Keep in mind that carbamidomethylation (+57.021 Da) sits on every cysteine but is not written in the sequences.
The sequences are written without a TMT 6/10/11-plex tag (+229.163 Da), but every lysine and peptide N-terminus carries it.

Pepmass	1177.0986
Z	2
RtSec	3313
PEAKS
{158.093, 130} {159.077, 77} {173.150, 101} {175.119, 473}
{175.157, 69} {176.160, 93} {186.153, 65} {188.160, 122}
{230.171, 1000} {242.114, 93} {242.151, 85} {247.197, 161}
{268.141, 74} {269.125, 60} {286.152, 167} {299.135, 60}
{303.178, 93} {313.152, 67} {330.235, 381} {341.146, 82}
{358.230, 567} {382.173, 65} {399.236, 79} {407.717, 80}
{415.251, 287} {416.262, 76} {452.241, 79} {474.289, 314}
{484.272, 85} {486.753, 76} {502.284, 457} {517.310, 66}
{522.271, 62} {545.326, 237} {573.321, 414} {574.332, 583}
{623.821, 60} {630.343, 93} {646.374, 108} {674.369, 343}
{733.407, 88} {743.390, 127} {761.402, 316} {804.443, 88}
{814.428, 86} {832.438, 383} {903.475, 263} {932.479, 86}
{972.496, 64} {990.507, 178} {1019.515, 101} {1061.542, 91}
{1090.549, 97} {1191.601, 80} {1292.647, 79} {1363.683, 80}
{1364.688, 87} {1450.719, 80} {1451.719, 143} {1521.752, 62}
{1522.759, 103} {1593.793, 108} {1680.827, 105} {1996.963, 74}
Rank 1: QGSATSAASATTASSAAEGTLQR (99%)
Modified residues: only the fixed ones | Share of listed intensity explained: 81% | Cleavages seen: 19 of 22 | Source protein: Dual specificity protein phosphatase 15 (Dusp15, Q8R4V2) | Organism: Mus musculus | Order not fixed by the main ion series: S15-E18
What each peak is: 175.119 y1+, 303.178 y2+, 416.262 y3+, 517.310 y4+, 574.332 y5+, 932.479 y9+, 1019.515 y10+, 1090.549 y11+, 1191.601 y12+, 1292.647 y13+, 1363.683 y14+, 1450.719 y15+, 1521.752 y16+, 358.230 b1+, 415.251 b2+, 502.284 b3+, 573.321 b4+, 674.369 b5+, 761.402 b6+, 832.438 b7+, 903.475 b8+, 990.507 b9+, 1061.542 b10+, 158.093 y1-NH3+, 286.152 y2-NH3+, 399.236 y3-NH3+, 484.272 b3-H2O+, 743.390 b6-H2O+, 814.428 b7-H2O+, 972.496 b9-H2O+, 330.235 a1+, 474.289 a3+, 545.326 a4+, 646.374 a5+, 733.407 a6+, 804.443 a7+, 159.077 int SA, 242.151 int LQ, 230.171 intact tag, 1364.688 y14+ isotope, 1522.759 y16+ isotope

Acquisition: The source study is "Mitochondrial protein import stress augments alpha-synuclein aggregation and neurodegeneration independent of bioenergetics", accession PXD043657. The sample was taken from Mus musculus. Recorded for this sample: material: spinal cord, Triton X-100 insoluble fraction; extract: 0.5% Triton X-100 insoluble fraction. Enzymatic digestion was performed using trypsin. Note that the instrument was Orbitrap Fusion Lumos.